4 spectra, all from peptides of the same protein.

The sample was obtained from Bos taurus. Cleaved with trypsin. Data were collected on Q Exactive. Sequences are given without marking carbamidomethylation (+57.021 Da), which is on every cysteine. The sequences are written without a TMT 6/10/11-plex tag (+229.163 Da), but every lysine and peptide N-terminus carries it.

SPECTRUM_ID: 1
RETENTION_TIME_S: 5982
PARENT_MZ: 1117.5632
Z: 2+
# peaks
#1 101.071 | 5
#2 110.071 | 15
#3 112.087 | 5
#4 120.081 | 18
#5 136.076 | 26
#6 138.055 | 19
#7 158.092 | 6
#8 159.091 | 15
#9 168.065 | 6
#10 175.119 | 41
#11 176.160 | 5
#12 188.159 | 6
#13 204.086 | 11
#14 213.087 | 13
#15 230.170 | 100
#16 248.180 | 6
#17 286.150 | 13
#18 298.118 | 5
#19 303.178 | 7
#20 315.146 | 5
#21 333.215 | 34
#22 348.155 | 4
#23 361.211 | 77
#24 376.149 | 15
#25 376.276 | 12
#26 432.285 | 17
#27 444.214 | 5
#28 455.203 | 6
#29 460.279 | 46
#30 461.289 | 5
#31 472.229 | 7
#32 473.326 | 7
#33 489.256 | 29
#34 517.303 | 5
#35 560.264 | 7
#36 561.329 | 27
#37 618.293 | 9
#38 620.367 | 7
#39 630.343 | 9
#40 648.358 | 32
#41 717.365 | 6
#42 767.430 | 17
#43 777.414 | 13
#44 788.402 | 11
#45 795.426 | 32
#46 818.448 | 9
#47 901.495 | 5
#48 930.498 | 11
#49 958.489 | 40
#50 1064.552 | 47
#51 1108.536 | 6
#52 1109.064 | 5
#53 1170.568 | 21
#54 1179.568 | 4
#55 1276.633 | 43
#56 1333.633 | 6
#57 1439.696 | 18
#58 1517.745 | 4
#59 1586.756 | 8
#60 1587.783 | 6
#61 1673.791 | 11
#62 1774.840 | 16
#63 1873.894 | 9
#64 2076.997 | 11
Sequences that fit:
#1 MVTSFYPDYIAVEWQR: 0.99
Peak identities: 230.17 (whole tag); 361.21 (b1); 1064.55 (y8); 460.28 (b2); 1276.63 (y10); 175.12 (y1); 958.49 (b6); 333.22 (a1); 648.36 (b4); 795.43 (b5); 489.26 (y3); 561.33 (b3); 136.08 (imm. Y); 1170.57 (b8); 1439.70 (y11); 120.08 (imm. F); 432.29 (a2); 767.43 (a5); 1774.84 (y14); 159.09 (imm. W); 376.15 (int. YPD); 213.09 (int. PD); 777.41 (b5-H2O); 286.15 (y2-NH3); 788.40 (y6); 1673.79 (y13); 930.50 (a6); 630.34 (b4-H2O); 1873.89 (y15); 618.29 (y4); 1586.76 (y12); 472.23 (y3-NH3); 620.37 (a4); 303.18 (y2); 158.09 (y1-NH3); 717.37 (y5); 1333.63 (b9); 112.09 (imm. R-NH3); 101.07 (imm. Q); 315.15 (int. WQ); 901.50 (y7); 1179.57 (y9); 1517.75 (b11)

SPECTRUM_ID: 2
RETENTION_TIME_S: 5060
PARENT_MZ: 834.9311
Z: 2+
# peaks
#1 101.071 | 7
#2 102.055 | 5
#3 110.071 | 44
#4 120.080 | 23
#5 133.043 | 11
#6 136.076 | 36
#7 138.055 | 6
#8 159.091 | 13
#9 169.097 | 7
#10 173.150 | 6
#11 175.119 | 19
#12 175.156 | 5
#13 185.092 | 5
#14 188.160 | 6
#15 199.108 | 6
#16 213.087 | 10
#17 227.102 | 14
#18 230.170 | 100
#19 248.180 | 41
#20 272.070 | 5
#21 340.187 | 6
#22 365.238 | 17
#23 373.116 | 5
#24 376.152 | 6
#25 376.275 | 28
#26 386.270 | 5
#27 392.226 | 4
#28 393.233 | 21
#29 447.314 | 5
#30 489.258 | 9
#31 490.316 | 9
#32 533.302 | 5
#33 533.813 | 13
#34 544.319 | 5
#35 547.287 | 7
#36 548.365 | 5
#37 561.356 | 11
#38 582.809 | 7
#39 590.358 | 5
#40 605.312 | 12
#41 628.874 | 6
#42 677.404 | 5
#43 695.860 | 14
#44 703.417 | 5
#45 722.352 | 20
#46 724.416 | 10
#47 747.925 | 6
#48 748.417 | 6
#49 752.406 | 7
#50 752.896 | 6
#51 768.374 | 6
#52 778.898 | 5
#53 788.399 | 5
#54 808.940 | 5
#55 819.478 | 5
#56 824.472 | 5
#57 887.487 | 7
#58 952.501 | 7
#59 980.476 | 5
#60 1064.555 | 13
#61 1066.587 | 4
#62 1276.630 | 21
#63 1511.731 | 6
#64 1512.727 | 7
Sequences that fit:
#1 YPDYIAVEWQR: 0.99
Peak identities: 230.17 (whole tag); 136.08 (imm. Y); 393.23 (b1); 1276.63 (y10); 175.12 (y1); 365.24 (a1); 1064.56 (y8); 159.09 (imm. W); 605.31 (b3); 489.26 (y3); 101.07 (imm. Q); 952.50 (b6); 376.15 (int. PDY); 768.37 (b4); 102.06 (imm. E); 788.40 (y6)

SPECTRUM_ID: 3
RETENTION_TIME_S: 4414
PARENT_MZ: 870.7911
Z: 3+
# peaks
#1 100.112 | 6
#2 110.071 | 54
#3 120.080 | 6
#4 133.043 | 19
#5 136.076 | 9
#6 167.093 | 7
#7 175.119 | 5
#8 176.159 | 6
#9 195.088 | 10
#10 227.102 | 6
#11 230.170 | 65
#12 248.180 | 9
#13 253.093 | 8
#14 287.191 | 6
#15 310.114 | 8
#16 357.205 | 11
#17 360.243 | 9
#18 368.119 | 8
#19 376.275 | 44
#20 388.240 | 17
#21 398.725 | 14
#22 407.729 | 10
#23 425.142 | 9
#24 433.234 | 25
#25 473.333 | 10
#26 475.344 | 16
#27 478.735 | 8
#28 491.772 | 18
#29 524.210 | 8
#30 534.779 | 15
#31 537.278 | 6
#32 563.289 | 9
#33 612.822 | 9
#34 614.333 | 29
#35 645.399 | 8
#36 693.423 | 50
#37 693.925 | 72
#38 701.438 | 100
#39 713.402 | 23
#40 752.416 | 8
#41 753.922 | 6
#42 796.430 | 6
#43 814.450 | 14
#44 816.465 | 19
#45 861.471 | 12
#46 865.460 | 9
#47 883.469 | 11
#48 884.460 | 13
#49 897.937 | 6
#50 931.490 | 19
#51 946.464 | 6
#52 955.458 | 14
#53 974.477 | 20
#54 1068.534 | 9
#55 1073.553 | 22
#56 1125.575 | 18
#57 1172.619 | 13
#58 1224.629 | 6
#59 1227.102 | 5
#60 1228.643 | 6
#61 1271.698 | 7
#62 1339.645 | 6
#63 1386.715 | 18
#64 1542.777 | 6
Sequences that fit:
#1 GTPEVTCVVVDVGHDDPEVK: 0.99
Peak identities: 701.44 (y4); 230.17 (whole tag); 110.07 (imm. H); 376.28 (y1); 614.33 (b4); 713.40 (b5); 1073.55 (b8); 974.48 (b7); 931.49 (y6); 133.04 (imm. C(cam)); 816.47 (y5); 1125.58 (y8); 1386.72 (b11); 388.24 (b2); 475.34 (y2); 534.78 (y7 2+); 814.45 (b6); 955.46 (b16 2+); 1172.62 (b9); 195.09 (int. GH); 612.82 (y9 2+); 360.24 (a2); 563.29 (y8 2+); 425.14 (int. GHDD); 253.09 (int. HD); 310.11 (int. GHD); 368.12 (int. HDD); 1271.70 (b10); 167.09 (int. GH-CO); 796.43 (b6-H2O); 287.19 (b1); 946.46 (b16-H2O 2+); 227.10 (int. PE); 1224.63 (y9); 897.94 (b15 2+)

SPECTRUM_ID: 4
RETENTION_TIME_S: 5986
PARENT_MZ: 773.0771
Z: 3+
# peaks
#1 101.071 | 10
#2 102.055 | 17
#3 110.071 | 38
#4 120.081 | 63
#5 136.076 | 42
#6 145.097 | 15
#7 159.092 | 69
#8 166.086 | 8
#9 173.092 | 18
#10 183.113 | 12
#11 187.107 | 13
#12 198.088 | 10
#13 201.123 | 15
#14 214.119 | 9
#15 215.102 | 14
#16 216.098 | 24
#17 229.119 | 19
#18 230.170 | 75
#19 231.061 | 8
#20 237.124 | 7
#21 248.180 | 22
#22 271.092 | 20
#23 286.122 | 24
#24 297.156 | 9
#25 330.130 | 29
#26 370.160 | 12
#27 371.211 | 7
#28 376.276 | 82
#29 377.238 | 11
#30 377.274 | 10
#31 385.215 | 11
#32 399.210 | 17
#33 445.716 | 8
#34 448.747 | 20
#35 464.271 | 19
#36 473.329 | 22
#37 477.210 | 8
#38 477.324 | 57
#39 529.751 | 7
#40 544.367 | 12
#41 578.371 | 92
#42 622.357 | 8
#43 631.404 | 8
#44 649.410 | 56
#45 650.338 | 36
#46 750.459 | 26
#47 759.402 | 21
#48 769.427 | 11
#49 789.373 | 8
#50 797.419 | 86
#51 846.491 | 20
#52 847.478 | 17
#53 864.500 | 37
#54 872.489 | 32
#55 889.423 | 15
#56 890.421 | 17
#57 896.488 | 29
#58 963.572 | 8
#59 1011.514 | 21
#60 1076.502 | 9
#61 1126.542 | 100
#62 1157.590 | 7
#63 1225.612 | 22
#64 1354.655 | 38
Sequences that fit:
#1 FSWFVDDVEVNTATTK: 0.99
Peak identities: 1126.54 (b7); 578.37 (y3); 797.42 (b4); 376.28 (y1); 230.17 (whole tag); 159.09 (imm. W); 120.08 (imm. F); 477.32 (y2); 649.41 (y4); 1354.66 (b9); 864.50 (y6); 896.49 (b5); 330.13 (int. VDD); 750.46 (y5); 216.10 (int. NT); 1225.61 (b8); 1011.51 (b6); 846.49 (y6-H2O); 229.12 (int. VE); 464.27 (b2); 173.09 (int. TA); 847.48 (y6-NH3); 102.06 (imm. E); 145.10 (int. TA-CO); 201.12 (int. VE-CO); 215.10 (int. VD); 187.11 (int. VD-CO); 377.24 (b1); 769.43 (a4); 198.09 (int. NT-H2O); 214.12 (int. VN); 231.06 (int. DD); 631.40 (y4-H2O); 963.57 (y7); 622.36 (a3)

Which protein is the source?
Ig-like domain-containing protein (A0A3Q1M3L6).

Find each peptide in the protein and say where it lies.
GTPEVTCVVVDVGHDDPEVK (161-180), FSWFVDDVEVNTATTK (181-196), MVTSFYPDYIAVEWQR (274-289), YPDYIAVEWQR (279-289).

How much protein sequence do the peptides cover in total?
The coverage comes to 52 of 425 residues, or 12%.